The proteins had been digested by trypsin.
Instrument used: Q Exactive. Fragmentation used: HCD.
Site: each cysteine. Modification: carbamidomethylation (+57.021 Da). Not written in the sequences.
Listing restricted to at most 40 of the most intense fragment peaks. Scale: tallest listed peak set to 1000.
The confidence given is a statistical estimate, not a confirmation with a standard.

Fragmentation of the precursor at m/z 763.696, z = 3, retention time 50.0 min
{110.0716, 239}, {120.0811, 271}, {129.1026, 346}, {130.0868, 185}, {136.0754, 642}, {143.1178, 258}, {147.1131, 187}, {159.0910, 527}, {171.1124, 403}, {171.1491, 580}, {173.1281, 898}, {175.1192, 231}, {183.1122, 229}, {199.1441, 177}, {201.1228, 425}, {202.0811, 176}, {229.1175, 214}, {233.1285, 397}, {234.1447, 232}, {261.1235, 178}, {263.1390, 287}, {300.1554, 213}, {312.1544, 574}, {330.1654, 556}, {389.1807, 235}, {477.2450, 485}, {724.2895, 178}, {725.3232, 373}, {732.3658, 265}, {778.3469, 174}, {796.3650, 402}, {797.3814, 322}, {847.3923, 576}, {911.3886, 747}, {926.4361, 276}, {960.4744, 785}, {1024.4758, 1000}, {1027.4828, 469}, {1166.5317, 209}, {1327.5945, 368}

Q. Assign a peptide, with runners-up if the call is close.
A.
  LSELGSTYSNNVLDATM[+15.9949]GWSK (0.99)

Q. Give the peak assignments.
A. 129.10 [y1-H2O] | 130.09 [y1-NH3] | 136.08 [immonium Y] | 143.12 [internal LG-CO] | 147.11 [y1] | 159.09 [immonium W] | 171.11 [internal LG] | 173.13 [a2] | 183.11 [b2-H2O] | 201.12 [b2] | 202.08 [internal SN] | 229.12 [internal LD] | 234.14 [y2] | 300.16 [internal ELG] | 312.15 [b3-H2O] | 330.17 [b3] | 477.25 [y4] | 725.32 [y6] | 732.37 [y7-CH4SO] | 778.35 [y7-H2O] | 796.37 [y7] | 847.39 [y8-CH4SO] | 911.39 [y8] | 960.47 [y9-CH4SO] | 1024.48 [y9] | 1166.53 [b11]

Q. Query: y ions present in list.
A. y1, y2, y4, y6, y7, y8 and y9.

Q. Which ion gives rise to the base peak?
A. The signal at m/z 1024.4758 corresponds to y9, namely the last 9 residues (LDATMGWSK), charge 1+.

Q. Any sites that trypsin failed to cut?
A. Count: 0.

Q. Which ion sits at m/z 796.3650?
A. The signal at m/z 796.3650 corresponds to y7, namely the last 7 residues (ATMGWSK), charge 1+.